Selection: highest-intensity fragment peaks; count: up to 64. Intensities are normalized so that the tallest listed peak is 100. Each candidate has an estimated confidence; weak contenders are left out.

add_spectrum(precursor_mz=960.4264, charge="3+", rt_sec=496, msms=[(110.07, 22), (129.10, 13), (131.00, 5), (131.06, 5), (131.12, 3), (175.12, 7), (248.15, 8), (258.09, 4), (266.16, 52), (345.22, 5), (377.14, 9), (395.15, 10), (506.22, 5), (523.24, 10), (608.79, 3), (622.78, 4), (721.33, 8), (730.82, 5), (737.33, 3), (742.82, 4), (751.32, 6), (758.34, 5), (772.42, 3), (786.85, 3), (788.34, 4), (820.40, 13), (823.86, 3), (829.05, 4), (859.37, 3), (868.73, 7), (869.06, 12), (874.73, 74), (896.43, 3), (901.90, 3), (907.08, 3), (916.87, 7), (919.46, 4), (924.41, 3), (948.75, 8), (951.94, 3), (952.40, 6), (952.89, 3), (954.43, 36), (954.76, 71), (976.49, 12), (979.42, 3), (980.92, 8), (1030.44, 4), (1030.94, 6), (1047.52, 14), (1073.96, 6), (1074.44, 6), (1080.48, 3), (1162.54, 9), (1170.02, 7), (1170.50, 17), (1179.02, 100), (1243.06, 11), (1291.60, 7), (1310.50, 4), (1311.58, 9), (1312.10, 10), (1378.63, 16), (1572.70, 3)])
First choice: C(+57.02)PHKPLGENNC(+57.02)GHSEDAGVVC(+57.02)SEAVR (prob. 99%)
Mods: carbamidomethylation on C1, carbamidomethylation on C11 and carbamidomethylation on C21; Chemical formula: C115H183N39O42S3; Calculated mass: 2878.2545 Da; Matched intensity: 83%; Neutral mass: 2878.257 Da
What each peak is:
  110.07 imm(H)
  175.12 y1+
  258.09 b2+
  266.16 internal-HK
  345.22 y3+
  377.14 b3-H2O+
  395.15 b3+
  506.22 b4-NH3+
  523.24 b4+
  721.33 y6+
  742.82 b13-NH3++
  751.32 b13++
  758.34 y14++
  786.85 y15++
  820.40 y7+
  829.05 y23+++
  859.37 b15++
  874.73 y24+++
  907.08 y25+++
  916.87 b16++
  919.46 b8+
  952.40 b17++
  954.43 precursor-H2O+++
  954.76 precursor-NH3+++
  976.49 y9+
  980.92 b18++
  1030.44 b19++
  1030.94 b19++ iso1
  1047.52 y10+
  1073.96 y20++
  1162.54 y11+
  1170.02 y22-H2O++
  1170.50 y22-NH3++
  1179.02 y22++
  1243.06 y23++
  1291.60 y12+
  1311.58 y24++
  1378.63 y13+
  1572.70 y15+

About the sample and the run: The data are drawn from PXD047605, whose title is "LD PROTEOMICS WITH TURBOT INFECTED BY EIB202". Sample origin: Scophthalmus maximus. Conditions of this sample: material: liver lipid droplets; time: 48 hours post-injection; treatment: PBS injection (control). Proteins were proteolysed with trypsin. Spectra were acquired by HCD fragmentation; the instrument was Q Exactive HF.